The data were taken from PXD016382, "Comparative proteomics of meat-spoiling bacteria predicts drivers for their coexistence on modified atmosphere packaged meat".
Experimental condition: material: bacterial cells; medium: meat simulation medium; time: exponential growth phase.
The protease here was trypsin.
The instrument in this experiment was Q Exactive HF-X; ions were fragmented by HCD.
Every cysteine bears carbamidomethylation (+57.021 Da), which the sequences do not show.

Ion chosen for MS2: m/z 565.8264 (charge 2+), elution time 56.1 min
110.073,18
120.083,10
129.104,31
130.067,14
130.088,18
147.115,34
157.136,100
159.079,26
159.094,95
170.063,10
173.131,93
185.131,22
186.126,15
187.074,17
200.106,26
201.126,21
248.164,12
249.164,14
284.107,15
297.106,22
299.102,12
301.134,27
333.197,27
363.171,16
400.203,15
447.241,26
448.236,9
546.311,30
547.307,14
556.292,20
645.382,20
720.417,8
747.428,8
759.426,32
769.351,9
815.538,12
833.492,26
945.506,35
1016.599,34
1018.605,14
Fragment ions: y1-NH3 = 130.09, y1 = 147.12, a2 = 159.08, b2 = 187.07, y7 = 815.54
Call: DAETLDLLIK
Posterior probability: 90%
Lower-ranked matches: n/a
Elemental formula: C50H87N11O18 | Theoretical neutral mass: 1129.6231 Da | Error: +13.4 ppm | Backbone bonds with an ion: 3 of 9 | Observed mass: 1129.638 Da